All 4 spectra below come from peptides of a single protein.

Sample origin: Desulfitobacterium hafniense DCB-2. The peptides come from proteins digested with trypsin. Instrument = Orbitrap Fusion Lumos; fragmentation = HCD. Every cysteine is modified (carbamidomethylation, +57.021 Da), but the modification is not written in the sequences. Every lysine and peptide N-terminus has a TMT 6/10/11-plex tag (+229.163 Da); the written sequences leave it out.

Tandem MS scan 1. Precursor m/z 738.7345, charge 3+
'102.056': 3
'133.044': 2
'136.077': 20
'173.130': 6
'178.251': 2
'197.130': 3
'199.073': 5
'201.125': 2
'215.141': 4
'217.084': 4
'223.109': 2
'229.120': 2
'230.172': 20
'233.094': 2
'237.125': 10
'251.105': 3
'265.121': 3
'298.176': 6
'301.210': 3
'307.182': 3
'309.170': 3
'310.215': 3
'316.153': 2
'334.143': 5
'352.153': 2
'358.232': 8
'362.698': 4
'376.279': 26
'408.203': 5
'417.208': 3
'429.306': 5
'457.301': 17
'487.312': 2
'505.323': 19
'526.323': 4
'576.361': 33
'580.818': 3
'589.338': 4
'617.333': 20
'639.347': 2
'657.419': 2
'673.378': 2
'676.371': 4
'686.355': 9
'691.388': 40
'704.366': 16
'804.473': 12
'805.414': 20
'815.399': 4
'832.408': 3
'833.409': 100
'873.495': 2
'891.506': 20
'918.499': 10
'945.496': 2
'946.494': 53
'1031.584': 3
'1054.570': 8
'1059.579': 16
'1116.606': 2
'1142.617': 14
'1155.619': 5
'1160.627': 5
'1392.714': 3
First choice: AGVCSELLTYSIDAEK
Certainty: 99%
Lower-ranked matches: n/a
Peak labels: 376.28 is y(1) | 505.32 is y(2) | 576.36 is y(3) | 691.39 is y(4) | 804.47 is y(5) | 891.51 is y(6) | 1054.57 is y(7) | 1155.62 is y(8) | 301.21 is b(1) | 358.23 is b(2) | 457.30 is b(3) | 617.33 is b(4) | 704.37 is b(5) | 833.41 is b(6) | 946.49 is b(7) | 1059.58 is b(8) | 1160.63 is b(9) | 487.31 is y(2)-H2O | 673.38 is y(4)-H2O | 873.50 is y(6)-H2O | 686.36 is b(5)-H2O | 815.40 is b(6)-H2O | 1142.62 is b(9)-H2O | 1392.71 is b(11)-H2O | 429.31 is a(3) | 589.34 is a(4) | 676.37 is a(5) | 805.41 is a(6) | 918.50 is a(7) | 1031.58 is a(8) | 173.13 is internal SI-CO | 197.13 is internal LT-H2O | 199.07 is internal SE-H2O | 201.13 is internal SI | 215.14 is internal LT | 217.08 is internal SE | 223.11 is internal YS-CO | 229.12 is internal ID | 233.09 is internal YS-H2O | 237.13 is internal TY-CO | 251.11 is internal YS | 265.12 is internal TY | 316.15 is internal SID | 334.14 is internal TYS-H2O | 352.15 is internal TYS | 102.06 is E immonium | 133.04 is C(cam) immonium | 136.08 is Y immonium | 230.17 is tag ion

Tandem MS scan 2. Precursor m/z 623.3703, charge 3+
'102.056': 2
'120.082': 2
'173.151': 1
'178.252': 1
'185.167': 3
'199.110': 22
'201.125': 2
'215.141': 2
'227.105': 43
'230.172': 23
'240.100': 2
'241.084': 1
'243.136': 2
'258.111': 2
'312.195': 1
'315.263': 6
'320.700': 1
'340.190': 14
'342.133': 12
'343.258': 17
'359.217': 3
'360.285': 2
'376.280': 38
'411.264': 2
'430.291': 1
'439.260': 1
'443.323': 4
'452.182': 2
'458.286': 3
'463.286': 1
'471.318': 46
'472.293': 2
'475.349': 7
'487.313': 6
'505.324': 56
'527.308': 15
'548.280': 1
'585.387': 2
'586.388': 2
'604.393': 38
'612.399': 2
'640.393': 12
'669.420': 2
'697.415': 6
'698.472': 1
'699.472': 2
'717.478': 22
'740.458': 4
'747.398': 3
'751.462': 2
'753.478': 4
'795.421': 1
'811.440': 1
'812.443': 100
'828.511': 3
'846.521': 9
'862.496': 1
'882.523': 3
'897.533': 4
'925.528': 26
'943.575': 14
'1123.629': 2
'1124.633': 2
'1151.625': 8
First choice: IQPEDIPELVEK
Certainty: 99%
Lower-ranked matches: n/a
Peak labels: 376.28 is y(1) | 505.32 is y(2) | 604.39 is y(3) | 717.48 is y(4) | 846.52 is y(5) | 943.58 is y(6) | 472.29 is y(6)²⁺ | 343.26 is b(1) | 471.32 is b(2) | 697.42 is b(4) | 812.44 is b(5) | 925.53 is b(6) | 1151.63 is b(8) | 487.31 is y(2)-H2O | 586.39 is y(3)-H2O | 699.47 is y(4)-H2O | 828.51 is y(5)-H2O | 463.29 is y(6)-H2O²⁺ | 795.42 is b(5)-NH3 | 315.26 is a(1) | 443.32 is a(2) | 669.42 is a(4) | 897.53 is a(6) | 1123.63 is a(8) | 199.11 is internal PE-CO | 215.14 is internal EL-CO | 227.11 is internal PE | 243.14 is internal EL | 340.19 is internal IPE | 342.13 is internal PED | 439.26 is internal PELV | 102.06 is E immonium | 230.17 is tag ion | 1124.63 is a(8)+i

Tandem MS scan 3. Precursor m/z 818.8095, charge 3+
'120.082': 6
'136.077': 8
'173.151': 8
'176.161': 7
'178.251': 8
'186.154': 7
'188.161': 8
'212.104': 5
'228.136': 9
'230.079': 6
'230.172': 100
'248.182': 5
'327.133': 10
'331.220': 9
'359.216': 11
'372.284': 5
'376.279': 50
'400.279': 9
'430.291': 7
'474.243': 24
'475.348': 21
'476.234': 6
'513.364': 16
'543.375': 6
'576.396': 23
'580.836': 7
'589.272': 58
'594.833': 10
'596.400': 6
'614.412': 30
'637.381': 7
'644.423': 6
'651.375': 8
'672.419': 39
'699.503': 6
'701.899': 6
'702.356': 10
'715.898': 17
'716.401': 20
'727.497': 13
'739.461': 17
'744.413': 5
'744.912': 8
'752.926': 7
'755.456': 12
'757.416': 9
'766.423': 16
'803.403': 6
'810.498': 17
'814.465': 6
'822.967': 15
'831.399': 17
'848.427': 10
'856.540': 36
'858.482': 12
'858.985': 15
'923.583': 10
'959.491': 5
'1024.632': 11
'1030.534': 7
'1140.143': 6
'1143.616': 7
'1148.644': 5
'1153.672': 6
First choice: EDDIEKLETLAYTVK
Certainty: 99%
Lower-ranked matches: n/a
Peak labels: 376.28 is y(1) | 475.35 is y(2) | 576.40 is y(3) | 739.46 is y(4) | 810.50 is y(5) | 923.58 is y(6) | 1024.63 is y(7) | 1153.67 is y(8) | 359.22 is b(1) | 474.24 is b(2) | 589.27 is b(3) | 702.36 is b(4) | 831.40 is b(5) | 594.83 is b(6)²⁺ | 651.38 is b(7)²⁺ | 715.90 is b(8)²⁺ | 766.42 is b(9)²⁺ | 822.97 is b(10)²⁺ | 858.48 is b(11)²⁺ | 757.42 is b(9)-H2O²⁺ | 331.22 is a(1) | 803.40 is a(5) | 136.08 is Y immonium | 230.17 is tag ion | 716.40 is b(8)²⁺+i | 858.99 is b(11)²⁺+i

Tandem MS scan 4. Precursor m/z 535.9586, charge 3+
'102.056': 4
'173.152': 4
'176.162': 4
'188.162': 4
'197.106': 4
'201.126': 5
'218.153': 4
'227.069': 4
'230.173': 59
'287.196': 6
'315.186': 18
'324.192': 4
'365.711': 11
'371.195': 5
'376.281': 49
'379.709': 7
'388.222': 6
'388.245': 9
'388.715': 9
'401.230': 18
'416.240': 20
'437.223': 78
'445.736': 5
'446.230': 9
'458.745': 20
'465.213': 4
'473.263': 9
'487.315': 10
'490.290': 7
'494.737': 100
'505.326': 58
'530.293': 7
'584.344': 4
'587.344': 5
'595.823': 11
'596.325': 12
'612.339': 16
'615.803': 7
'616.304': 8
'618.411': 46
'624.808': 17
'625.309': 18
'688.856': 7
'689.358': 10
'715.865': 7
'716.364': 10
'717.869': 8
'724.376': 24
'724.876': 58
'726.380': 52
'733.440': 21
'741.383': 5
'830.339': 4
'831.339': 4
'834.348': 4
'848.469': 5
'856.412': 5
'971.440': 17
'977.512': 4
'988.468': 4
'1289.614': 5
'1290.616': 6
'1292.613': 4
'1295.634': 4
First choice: GEGREDDIEK
Certainty: 99%
Lower-ranked matches: n/a
Peak labels: 376.28 is y(1) | 505.33 is y(2) | 618.41 is y(3) | 733.44 is y(4) | 848.47 is y(5) | 977.51 is y(6) | 595.82 is y(8)²⁺ | 287.20 is b(1) | 416.24 is b(2) | 473.26 is b(3) | 315.19 is b(4)²⁺ | 379.71 is b(5)²⁺ | 437.22 is b(6)²⁺ | 988.47 is b(7) | 494.74 is b(7)²⁺ | 615.80 is b(9)²⁺ | 487.32 is y(2)-H2O | 612.34 is b(4)-NH3 | 741.38 is b(5)-NH3 | 371.20 is b(5)-NH3²⁺ | 856.41 is b(6)-NH3 | 971.44 is b(7)-NH3 | 388.25 is a(2) | 102.06 is E immonium | 230.17 is tag ion | 596.33 is y(8)²⁺+i | 616.30 is b(9)²⁺+i

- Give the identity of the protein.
  NADH dehydrogenase (Quinone) (Dhaf_1397, B8FNS8).

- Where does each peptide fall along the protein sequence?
  IQPEDIPELVEK (71-82), GEGREDDIEK (478-487), EDDIEKLETLAYTVK (482-496), AGVCSELLTYSIDAEK (533-548).

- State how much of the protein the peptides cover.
  47 of 597 residues; coverage 8%.